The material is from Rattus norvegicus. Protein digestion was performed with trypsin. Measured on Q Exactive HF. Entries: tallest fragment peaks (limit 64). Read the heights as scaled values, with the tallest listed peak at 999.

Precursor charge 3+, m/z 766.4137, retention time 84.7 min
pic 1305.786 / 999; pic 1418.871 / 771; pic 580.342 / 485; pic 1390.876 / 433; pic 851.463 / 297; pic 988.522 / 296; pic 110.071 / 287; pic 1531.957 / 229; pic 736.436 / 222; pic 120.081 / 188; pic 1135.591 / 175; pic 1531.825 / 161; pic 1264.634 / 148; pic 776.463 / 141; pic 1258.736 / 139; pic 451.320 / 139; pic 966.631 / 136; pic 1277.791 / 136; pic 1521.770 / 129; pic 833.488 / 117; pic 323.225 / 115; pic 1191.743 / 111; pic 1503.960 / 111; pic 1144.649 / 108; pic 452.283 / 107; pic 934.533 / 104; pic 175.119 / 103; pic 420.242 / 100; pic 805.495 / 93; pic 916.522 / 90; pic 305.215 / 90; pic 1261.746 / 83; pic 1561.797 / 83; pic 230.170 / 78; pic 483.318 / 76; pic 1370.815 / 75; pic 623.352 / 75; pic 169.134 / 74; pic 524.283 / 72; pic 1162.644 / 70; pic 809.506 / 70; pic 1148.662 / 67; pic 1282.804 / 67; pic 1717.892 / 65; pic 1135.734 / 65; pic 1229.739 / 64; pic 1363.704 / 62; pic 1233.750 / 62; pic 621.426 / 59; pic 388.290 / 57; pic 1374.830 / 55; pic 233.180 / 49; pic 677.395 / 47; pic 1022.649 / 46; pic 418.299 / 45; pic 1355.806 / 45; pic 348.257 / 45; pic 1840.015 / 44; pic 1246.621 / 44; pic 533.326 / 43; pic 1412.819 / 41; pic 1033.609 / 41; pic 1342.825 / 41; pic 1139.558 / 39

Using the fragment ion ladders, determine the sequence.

Precursor neutral mass is 2296.219 Da (m/z 766.4137, charge state 3+).

From the C-terminus, the y series, with water plus one proton (19.018) as its origin:
y1 175.119: +156.101 = R
y 524.283: +349.164 = a gap (residues unknown)
y 623.352: +99.069 = V
y 736.436: +113.084 = L/I
y 851.463: +115.027 = D
y 988.522: +137.059 = H
y 1135.591: +147.069 = F
y 1264.634: +129.043 = E
y 1363.704: +99.070 = V
y 1521.770: +158.066 = maybe A + S, or G + T; order not shown
y 1717.892: +196.122 = maybe P + V; order not shown
Step from the final y ion to the whole peptide (MH+): 579.33 = maybe F + Q, after taking off the terminal +304.21; order not shown

From the N-terminus, the b series, with one proton (1.007) as its origin:
b1 452.283: +451.276 = F with the terminal +304.21
b2 580.342: +128.059 = Q
b3 677.395: +97.053 = P
b4 776.463: +99.068 = V
b5 833.488: +57.025 = G
b6 934.533: +101.045 = T
b7 1033.609: +99.076 = V
b8 1162.644: +129.035 = E
b 1561.797: +399.153 = a gap (residues unknown)

Partial sequence: [TMTpro]-FQPVGTVEFHDLV(349.164 Da)R. Mass does not tell L from I, so L stands for either.

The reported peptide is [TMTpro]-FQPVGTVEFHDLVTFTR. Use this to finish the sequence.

349.164: TFT, 349.164 by calculation
Calculated mass 2296.218 Da; observed 2296.219 Da.

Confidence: 0.99
Marked peaks: 580.34 -> b2; 851.46 -> y7; 988.52 -> y8; 110.07 -> imm(H); 736.44 -> y6; 120.08 -> imm(F); 1135.59 -> y9; 1264.63 -> y10; 776.46 -> b4; 1521.77 -> y13; 833.49 -> b5; 452.28 -> b1; 934.53 -> b6; 175.12 -> y1; 805.50 -> a5; 916.52 -> b6-H2O; 305.22 -> intact tag; 1561.80 -> b11; 623.35 -> y5; 524.28 -> y4; 1162.64 -> b8; 1717.89 -> y15; 1363.70 -> y11; 677.40 -> b3; 1246.62 -> y10-H2O; 1033.61 -> b7